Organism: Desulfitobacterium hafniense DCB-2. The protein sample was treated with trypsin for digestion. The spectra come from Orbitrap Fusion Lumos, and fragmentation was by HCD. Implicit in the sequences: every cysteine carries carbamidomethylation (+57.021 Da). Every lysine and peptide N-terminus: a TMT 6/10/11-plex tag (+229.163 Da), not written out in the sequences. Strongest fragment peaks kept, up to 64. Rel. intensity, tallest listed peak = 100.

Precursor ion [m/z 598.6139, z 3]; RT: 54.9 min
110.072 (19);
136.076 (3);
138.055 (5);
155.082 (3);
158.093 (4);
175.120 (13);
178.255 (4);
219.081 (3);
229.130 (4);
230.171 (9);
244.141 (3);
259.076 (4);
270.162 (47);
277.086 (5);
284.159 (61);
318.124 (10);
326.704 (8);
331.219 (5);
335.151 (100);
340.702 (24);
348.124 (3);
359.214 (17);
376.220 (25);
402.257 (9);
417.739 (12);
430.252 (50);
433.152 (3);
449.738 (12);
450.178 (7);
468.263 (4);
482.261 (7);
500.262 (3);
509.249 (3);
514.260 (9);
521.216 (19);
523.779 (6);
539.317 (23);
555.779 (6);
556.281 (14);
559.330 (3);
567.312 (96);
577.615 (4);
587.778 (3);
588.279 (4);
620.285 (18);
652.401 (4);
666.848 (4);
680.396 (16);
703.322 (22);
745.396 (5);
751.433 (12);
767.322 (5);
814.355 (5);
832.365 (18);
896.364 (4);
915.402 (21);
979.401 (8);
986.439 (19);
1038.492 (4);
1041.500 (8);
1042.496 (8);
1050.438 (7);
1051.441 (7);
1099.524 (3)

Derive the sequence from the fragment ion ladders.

The precursor ion at m/z 598.6139 carries charge 3+, so its neutral mass is 1792.820 Da.

y series, reading in from the C-terminus, initial value water plus a proton (19.018):
y1 175.120: +156.102 = R
y2 335.151: +160.031 = C(+57.02)
y3 450.178: +115.027 = D
y4 521.216: +71.038 = A
y5 620.285: +99.069 = V
y6 767.322: +147.037 = M(+15.99)
y7 896.364: +129.042 = E
From the last y ion to the whole peptide (MH+): 897.46 = an unread stretch

For the b series, read from the N-terminus and start from a proton (1.007):
b1 359.214: +358.207 = E with the terminal +229.16
b2 430.252: +71.038 = A
b3 567.312: +137.060 = H
b4 680.396: +113.084 = L/I
b5 751.433: +71.037 = A

Between the cleavages of b 751.433 and y 896.364, by the precursor mass: 147.04 = M(+15.99)

The peptide EAHLAM(ox)EM(ox)VADCR is the match, with a theoretical mass of 1792.811 Da. Note that the steps do not separate L from I.

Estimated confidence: very high, 99%
Identified fragments:
335.151 → y(2)+
567.312 → b(3)+
284.159 → b(3)++
430.252 → b(2)+
376.220 → b(5)++
340.702 → b(4)++
539.317 → a(3)+
703.322 → y(6)-CH4SO+
521.216 → y(4)+
110.072 → imm(H)
832.365 → y(7)-CH4SO+
620.285 → y(5)+
359.214 → b(1)+
680.396 → b(4)+
175.120 → y(1)+
449.738 → b(6)++
751.433 → b(5)+
318.124 → y(2)-NH3+
514.260 → b(7)++
230.171 → whole tag
402.257 → a(2)+
979.401 → y(8)-CH4SO+
1051.441 → y(9)-CH4SO+ isotope
450.178 → y(3)+
1050.438 → y(9)-CH4SO+
331.219 → a(1)+
277.086 → internal-M(ox)E
767.322 → y(6)+
652.401 → a(4)+
158.093 → y(1)-NH3+
896.364 → y(7)+
259.076 → internal-M(ox)E-H2O
588.279 → b(8)++ isotope
587.778 → b(8)++
348.124 → internal-AM(ox)E
433.152 → y(3)-NH3+
219.081 → internal-AM(ox)